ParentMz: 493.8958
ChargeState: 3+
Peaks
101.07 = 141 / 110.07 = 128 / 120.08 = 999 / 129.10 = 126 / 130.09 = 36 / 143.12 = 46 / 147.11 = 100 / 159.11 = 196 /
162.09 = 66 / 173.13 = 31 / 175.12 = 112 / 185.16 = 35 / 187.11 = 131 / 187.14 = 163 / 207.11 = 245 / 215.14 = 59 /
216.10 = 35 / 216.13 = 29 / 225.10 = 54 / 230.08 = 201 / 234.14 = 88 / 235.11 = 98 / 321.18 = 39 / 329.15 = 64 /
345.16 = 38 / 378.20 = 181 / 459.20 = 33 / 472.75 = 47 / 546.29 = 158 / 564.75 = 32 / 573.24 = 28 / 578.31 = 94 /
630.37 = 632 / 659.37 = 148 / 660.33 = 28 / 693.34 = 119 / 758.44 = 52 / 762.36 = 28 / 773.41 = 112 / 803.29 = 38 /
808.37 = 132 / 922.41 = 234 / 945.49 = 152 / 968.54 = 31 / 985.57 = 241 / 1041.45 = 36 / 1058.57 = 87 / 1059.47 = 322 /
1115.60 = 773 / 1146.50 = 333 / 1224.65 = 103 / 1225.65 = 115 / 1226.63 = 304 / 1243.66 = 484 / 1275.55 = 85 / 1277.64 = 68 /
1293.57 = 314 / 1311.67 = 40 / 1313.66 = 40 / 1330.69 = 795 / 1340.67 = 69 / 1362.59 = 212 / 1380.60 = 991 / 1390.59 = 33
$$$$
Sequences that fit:
* VSFSHNN[Deamidated]DSLGSSK - 0.90
* VSFSHN[Deamidated]NDSLGSSK - 0.10
The fragments leave the site open.
Precursor mass error: +1.2 ppm
Explained intensity: 51%
Backbone bonds with an ion: 12 of 13
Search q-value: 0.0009
Observed mass: 1478.666 Da
Order not shown by the fragments: S9-L10
Assignments under the best match: 110.07 immonium H, 120.08 immonium F, 129.10 y1-H2O+, 130.09 y1-NH3+, 147.11 y1+, 159.11 a2+, 187.11 b2+, 207.11 int. SF-CO, 216.13 y2-H2O+, 225.10 int. SH, 230.08 int. NN[Deamidated], 234.14 y2+, 235.11 int. SF, 321.18 y3+, 378.20 y4+, 459.20 int. SFSH, 564.75 y11-H2O++, 578.31 y6+, 693.34 y7+, 808.37 y8+, 922.41 y9+, 1041.45 y10-H2O+, 1059.47 y10+, 1146.50 y11+, 1275.55 y12-H2O+, 1293.57 y12+, 1362.59 y13-H2O+, 1380.60 y13+

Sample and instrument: Sample species: Nicotiana benthamiana. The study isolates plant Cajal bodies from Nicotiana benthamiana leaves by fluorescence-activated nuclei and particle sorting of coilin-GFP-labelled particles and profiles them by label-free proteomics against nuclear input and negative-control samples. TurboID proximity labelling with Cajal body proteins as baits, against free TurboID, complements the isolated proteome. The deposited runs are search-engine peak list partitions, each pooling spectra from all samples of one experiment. Sample details: material: leaf nuclear fractions and isolated Cajal bodies; extract: fluorescence-activated sorted nuclei and particles, crosslink reversed; method: label-free, Orbitrap Exploris 480, top20 HCD; pooled peak list. Enzyme: trypsin. Fragment peaks have been charge-reduced to 1+ wherever their charge could be determined.